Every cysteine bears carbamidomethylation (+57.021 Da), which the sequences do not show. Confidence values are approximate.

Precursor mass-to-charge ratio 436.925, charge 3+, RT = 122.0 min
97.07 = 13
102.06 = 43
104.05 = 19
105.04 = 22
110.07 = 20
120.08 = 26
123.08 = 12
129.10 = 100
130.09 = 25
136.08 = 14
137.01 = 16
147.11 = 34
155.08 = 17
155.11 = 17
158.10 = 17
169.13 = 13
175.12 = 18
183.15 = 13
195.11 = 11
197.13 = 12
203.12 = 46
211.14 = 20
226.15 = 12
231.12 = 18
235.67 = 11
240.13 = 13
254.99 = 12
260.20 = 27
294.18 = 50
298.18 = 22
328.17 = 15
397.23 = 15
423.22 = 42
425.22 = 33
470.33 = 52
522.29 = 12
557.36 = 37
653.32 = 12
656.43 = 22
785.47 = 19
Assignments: {"147.11": "y1", "260.20": "y2", "470.33": "y4", "235.67": "y4++", "557.36": "y5", "656.43": "y6", "785.47": "y7", "231.12": "b2", "328.17": "b3", "425.22": "b4", "129.10": "y1-H2O", "130.09": "y1-NH3", "203.12": "a2", "397.23": "a4", "294.18": "int(VPP)", "298.18": "int(SPL)", "423.22": "int(PPVE)", "522.29": "int(PPVEV)", "102.06": "immonium E", "104.05": "immonium M"}
Peptide: MVPPVEVSPLIK (secure, 99%)
PTMs: none
Molecular formula: C61H105N13O16S
Intensity explained: 67%
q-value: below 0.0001
Residues whose order the peaks leave open: M1-V2, P9-L10

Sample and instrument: The study covers Macaca mulatta and Rattus norvegicus. Sample details: material: dorsolateral prefrontal cortex; time: 28.6 years of age; age group: aged; extract: heat-stable fraction, total lysate (unenriched). The proteins underwent trypsin digestion. Spectra from Q Exactive.